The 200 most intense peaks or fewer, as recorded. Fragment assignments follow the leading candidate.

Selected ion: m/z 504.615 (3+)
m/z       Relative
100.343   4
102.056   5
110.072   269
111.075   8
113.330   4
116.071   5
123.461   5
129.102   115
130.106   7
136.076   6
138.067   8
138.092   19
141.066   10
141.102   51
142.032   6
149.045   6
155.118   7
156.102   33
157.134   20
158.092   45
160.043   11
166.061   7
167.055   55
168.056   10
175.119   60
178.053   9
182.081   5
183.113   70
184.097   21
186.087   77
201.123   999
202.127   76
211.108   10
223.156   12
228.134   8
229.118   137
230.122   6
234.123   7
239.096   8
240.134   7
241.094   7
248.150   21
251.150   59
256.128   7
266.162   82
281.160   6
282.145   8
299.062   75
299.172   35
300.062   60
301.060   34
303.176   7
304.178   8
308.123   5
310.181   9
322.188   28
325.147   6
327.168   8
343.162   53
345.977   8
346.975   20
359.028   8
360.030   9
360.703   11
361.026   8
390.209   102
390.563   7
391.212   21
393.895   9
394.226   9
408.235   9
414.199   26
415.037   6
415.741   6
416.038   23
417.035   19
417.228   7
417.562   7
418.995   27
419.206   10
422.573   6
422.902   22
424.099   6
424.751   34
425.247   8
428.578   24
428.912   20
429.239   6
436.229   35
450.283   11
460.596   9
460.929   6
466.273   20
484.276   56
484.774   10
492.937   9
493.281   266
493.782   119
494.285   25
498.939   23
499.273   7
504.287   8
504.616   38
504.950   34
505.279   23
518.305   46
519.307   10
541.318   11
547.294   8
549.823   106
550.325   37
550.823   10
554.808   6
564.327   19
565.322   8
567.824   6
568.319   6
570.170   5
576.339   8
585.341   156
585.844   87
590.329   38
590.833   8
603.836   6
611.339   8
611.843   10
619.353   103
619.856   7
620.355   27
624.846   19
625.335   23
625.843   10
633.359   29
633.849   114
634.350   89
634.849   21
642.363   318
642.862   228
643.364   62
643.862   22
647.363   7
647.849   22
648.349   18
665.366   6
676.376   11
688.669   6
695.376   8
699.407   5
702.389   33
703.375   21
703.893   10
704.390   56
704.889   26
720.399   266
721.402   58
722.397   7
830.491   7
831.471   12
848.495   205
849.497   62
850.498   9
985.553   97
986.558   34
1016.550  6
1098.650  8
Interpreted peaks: 175.119 -> y1 +R | 303.176 -> y2 +Q | 390.209 -> y3 +S | 518.305 -> y4 +K | 619.353 -> y5 +T | 310.181 -> y5^2+ | 720.399 -> y6 +T | 360.703 -> y6^2+ | 848.495 -> y7 +K | 424.751 -> y7^2+ | 985.553 -> y8 +H | 493.281 -> y8^2+ | 549.823 -> y9^2+ +L | 585.341 -> y10^2+ +A | 390.563 -> y10^3+ | 642.363 -> y11^2+ +N | 428.578 -> y11^3+ | 466.273 -> y12^3+ +L | 229.118 -> b2 +DL | 343.162 -> b3 +N | 414.199 -> b4 +A | 158.092 -> y1-17 | 702.389 -> y6-18 | 703.375 -> y6-17 | 830.491 -> y7-18 | 831.471 -> y7-17 | 415.741 -> y7-18^2+ | 484.276 -> y8-18^2+ | 576.339 -> y10-18^2+ | 633.359 -> y11-18^2+ | 633.849 -> y11-17^2+ | 211.108 -> b2-18 | 325.147 -> b3-18 | 201.123 -> a2 | 498.939 -> parent-17^3+ | 504.616 -> parent^3+ | 186.087 -> NA internal | 223.156 -> LH-28 internal | 228.134 -> LN internal | 251.150 -> LH internal | 266.162 -> HK internal | 299.172 -> LNA internal | 322.188 -> ALH internal | 436.229 -> NALH internal | 450.283 -> ALHK internal | 110.072 -> immonium H | 111.075 -> immonium H isotope | 202.127 -> a2 isotope | 230.122 -> b2 isotope | 391.212 -> y3 isotope | 428.912 -> y11^3+ isotope | 484.774 -> y8-18^2+ isotope | 493.782 -> y8^2+ isotope | 494.285 -> y8^2+ 2nd isotope | 499.273 -> parent-17^3+ isotope | 504.950 -> parent^3+ isotope | 519.307 -> y4 isotope | 550.325 -> y9^2+ isotope | 550.823 -> y9^2+ 2nd isotope | 585.844 -> y10^2+ isotope | 620.355 -> y5 isotope | 634.350 -> y11-17^2+ isotope | 634.849 -> y11-17^2+ 2nd isotope | 642.862 -> y11^2+ isotope | 643.364 -> y11^2+ 2nd isotope | 643.862 -> y11^2+ 3rd isotope | 721.402 -> y6 isotope | 849.497 -> y7 isotope | 850.498 -> y7 2nd isotope | 986.558 -> y8 isotope
Leading candidate: DLNALHKTTKSQR
Est. probability: 0.99
Alternatives: none close
Modified residues: none
Molecular formula: C63H110N22O21
Explained intensity: 78%
Neutral mass: 1510.823 Da
Residues whose order the peaks leave open: none

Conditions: The sample was prepared from Homo sapiens. Dissociation method: HCD.